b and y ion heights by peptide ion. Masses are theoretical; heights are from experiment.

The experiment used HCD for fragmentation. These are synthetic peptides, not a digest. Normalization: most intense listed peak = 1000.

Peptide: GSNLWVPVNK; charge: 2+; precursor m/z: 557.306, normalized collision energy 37
145.061[40] <b2>
147.113[50] <y1>
259.104[190] <b3>
261.156[410] <y2>
360.224[60] <y3>
372.188[60] <b4>
457.277[1000] <y4>
556.345[250] <y5>
558.267[40] <b5>
742.425[130] <y6>
855.509[20] <y7>

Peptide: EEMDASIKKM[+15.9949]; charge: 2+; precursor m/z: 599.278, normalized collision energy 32
166.053[520] <y1>
259.092[1000] <b2>
294.148[710] <y2>
311.683[40] <y5++>
347.202[220] <y6++>
390.133[50] <b3>
404.715[150] <y7++>
422.243[710] <y3>
470.236[480] <y8++>
505.160[70] <b4>
534.757[130] <y9++>
535.327[210] <y4>
576.197[40] <b5>
622.359[610] <y5>
663.229[40] <b6>
693.396[600] <y6>
808.423[670] <y7>
939.464[510] <y8>
1032.503[100] <b9>

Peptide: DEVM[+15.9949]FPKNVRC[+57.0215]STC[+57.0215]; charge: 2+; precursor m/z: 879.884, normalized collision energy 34
179.048[130] <y1>
245.077[800] <b2>
280.096[50] <y2>
344.145[570] <b3>
491.181[210] <b4>
512.737[40] <y8++>
527.159[20] <y4>
561.263[330] <y9++>
634.797[120] <y10++>
638.249[20] <b5>
683.260[120] <y5>
708.315[70] <y11++>
757.849[50] <y12++>
782.328[100] <y6>
790.863[30] <b13++>
822.371[20] <y13++>
896.371[210] <y7>
1024.466[110] <y8>
1121.519[1000] <y9>
1268.587[250] <y10>
1415.623[30] <y11>

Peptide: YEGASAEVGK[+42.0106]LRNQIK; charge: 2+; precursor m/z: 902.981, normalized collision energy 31
147.113[110] <y1>
260.197[80] <y2>
293.113[340] <b2>
350.135[540] <b3>
421.172[90] <b4>
649.383[80] <y11++>
658.399[140] <y5>
692.899[140] <y12++>
728.418[110] <y13++>
756.928[1000] <y14++>
771.484[300] <y6>
821.450[170] <y15++>
998.611[1000] <y8>
1097.679[820] <y9>
1226.722[550] <y10>
1297.759[340] <y11>
1384.791[590] <y12>
1512.849[220] <y14>

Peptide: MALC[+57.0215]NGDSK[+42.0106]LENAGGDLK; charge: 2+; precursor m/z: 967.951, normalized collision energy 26
147.113[190] <y1>
203.085[550] <b2>
260.197[420] <y2>
316.169[420] <b3>
375.224[60] <y3>
432.245[200] <y4>
476.200[190] <b4>
489.267[720] <y5>
560.304[390] <y6>
590.242[140] <b5>
674.347[710] <y7>
762.291[70] <b7>
803.389[1000] <y8>
810.370[690] <y15++>
866.912[530] <y16++>
902.431[70] <y17++>
916.473[950] <y9>
1019.428[60] <b9>
1086.579[380] <y10>
1173.611[740] <y11>
1261.555[90] <b11>
1288.638[320] <y12>
1345.659[680] <y13>
1375.598[60] <b12>
1446.635[60] <b13>
1459.702[870] <y14>
1619.733[320] <y15>

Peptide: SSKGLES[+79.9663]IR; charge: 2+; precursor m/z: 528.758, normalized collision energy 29
175.071[160] <b2>
175.119[320] <y1>
288.203[630] <y2>
303.166[160] <b3>
360.188[160] <b4>
441.726[610] <y7++>
455.201[70] <y3>
473.272[150] <b5>
485.242[220] <y8++>
602.314[80] <b6>
697.328[110] <y5>
754.349[1000] <y6>
882.444[170] <y7>

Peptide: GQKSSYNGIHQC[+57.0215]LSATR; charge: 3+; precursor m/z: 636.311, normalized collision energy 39
175.119[530] <y1>
186.087[230] <b2>
276.167[120] <y2>
347.204[110] <y3>
401.214[70] <b4>
434.236[330] <y4>
486.738[410] <y8++>
547.320[220] <y5>
571.790[90] <y10++>
628.812[200] <y11++>
651.310[50] <b6>
707.350[630] <y6>
710.344[120] <y12++>
753.860[60] <y13++>
797.376[170] <y14++>
835.409[910] <y7>
972.468[1000] <y8>
1085.552[70] <y9>
1142.573[180] <y10>
1256.616[120] <y11>

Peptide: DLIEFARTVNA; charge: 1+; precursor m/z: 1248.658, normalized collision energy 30
204.098[50] <y2>
229.118[50] <b2>
342.202[100] <b3>
471.245[180] <b4>
618.313[80] <b5>
689.350[90] <b6>
778.421[440] <y7>
845.452[190] <b7>
907.463[60] <y8>
946.499[60] <b8>
1020.547[60] <y9>
1133.631[1000] <y10>
1159.611[140] <b10>

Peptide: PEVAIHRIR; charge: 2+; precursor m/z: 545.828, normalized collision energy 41
175.119[1000] <y1>
227.103[590] <b2>
288.203[210] <y2>
326.171[200] <b3>
347.727[40] <y5++>
383.246[50] <y6++>
397.208[170] <b4>
402.230[40] <b7++>
432.780[260] <y7++>
497.301[120] <y8++>
581.363[90] <y4>
694.447[50] <y5>
765.484[90] <y6>
803.452[130] <b7>
864.553[70] <y7>

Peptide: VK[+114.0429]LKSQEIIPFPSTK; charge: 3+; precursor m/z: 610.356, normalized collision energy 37
147.113[50] <y1>
248.160[140] <y2>
335.193[90] <y3>
338.687[70] <y6++>
342.214[80] <b2>
399.745[30] <b6++>
432.245[1000] <y4>
455.298[90] <b3>
464.267[90] <b7++>
520.809[30] <b8++>
579.314[150] <y5>
580.322[40] <y10++>
583.393[30] <b4>
670.425[30] <b5>
676.366[640] <y6>
699.411[80] <b11++>
789.451[110] <y7>
798.483[50] <b6>
902.535[30] <y8>
927.526[260] <b7>
1040.610[110] <b8>
1153.694[20] <b9>

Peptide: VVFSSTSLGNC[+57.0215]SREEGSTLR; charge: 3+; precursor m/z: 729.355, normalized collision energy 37
175.119[460] <y1>
199.144[460] <b2>
288.203[80] <y2>
346.213[30] <b3>
517.765[60] <y9++>
533.304[230] <y5>
597.780[50] <y10++>
654.802[50] <y11++>
662.347[140] <y6>
683.312[430] <y12++>
739.854[260] <y13++>
783.370[370] <y14++>
791.389[90] <y7>
833.894[280] <y15++>
877.410[430] <y16++>
899.407[30] <b17++>
920.926[710] <y17++>
994.461[1000] <y18++>
1043.995[60] <y19++>
1152.535[30] <b11>

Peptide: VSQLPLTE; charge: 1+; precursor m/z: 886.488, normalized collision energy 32
187.108[20] <b2>
249.108[410] <y2>
315.166[350] <b3>
362.192[70] <y3>
428.250[140] <b4>
459.245[1000] <y4>
525.303[60] <b5>
572.329[110] <y5>
638.387[30] <b6>

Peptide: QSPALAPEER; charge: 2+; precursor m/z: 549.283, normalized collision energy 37
175.119[300] <y1>
216.098[140] <b2>
304.162[490] <y2>
313.151[20] <b3>
384.188[10] <b4>
433.204[30] <y3>
441.738[80] <y8++>
530.257[920] <y4>
601.294[810] <y5>
714.378[590] <y6>
785.415[460] <y7>
882.468[1000] <y8>
969.500[40] <y9>